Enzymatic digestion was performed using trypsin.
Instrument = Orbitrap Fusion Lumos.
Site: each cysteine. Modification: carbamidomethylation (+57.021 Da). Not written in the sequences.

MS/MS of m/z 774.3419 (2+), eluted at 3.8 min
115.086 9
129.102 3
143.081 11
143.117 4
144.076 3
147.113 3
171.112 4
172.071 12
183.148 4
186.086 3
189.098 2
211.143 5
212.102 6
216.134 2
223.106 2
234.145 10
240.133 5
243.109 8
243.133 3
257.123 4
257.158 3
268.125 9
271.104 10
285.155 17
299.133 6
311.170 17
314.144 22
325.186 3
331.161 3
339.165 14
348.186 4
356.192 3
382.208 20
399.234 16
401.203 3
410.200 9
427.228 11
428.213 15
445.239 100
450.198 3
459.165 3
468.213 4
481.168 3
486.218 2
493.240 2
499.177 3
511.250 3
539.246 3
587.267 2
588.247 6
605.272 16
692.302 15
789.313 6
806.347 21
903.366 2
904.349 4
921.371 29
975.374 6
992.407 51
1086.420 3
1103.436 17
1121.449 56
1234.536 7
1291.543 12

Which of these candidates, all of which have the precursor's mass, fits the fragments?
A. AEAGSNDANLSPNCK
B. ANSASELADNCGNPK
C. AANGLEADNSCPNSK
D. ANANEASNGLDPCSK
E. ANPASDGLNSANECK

The answer is C, AANGLEADNSCPNSK. Matches among the b and y ions: 2 for A, 2 for B, 17 for C, 5 for D and 3 for E.

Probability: 99%
Fragment annotation: 115.086 (a2) | 129.102 (y1-18) | 143.081 (b2) | 143.117 (GL-28 internal) | 144.076 (NG-28 internal) | 147.113 (y1) | 171.112 (GL internal) | 172.071 (NG internal) | 186.086 (AN internal) | 212.102 (PN internal) | 216.134 (y2-18) | 234.145 (y2) | 243.109 (ANG internal) | 243.133 (LE internal) | 257.123 (b3) | 285.155 (NGL internal) | 299.133 (PNS internal) | 314.144 (b4) | 331.161 (y3-17) | 348.186 (y3) | 356.192 (ANGL internal) | 399.234 (a5) | 410.200 (b5-17) | 427.228 (b5) | 428.213 (y4-17) | 445.239 (y4) | 459.165 (NSCP internal) | 539.246 (b6-17) | 588.247 (y5-17) | 605.272 (y5) | 692.302 (y6) | 789.313 (y7-17) | 806.347 (y7) | 903.366 (y8-18) | 904.349 (y8-17) | 921.371 (y8) | 975.374 (y9-17) | 992.407 (y9) | 1086.420 (b11-17) | 1103.436 (b11) | 1121.449 (y10) | 1234.536 (y11) | 1291.543 (y12)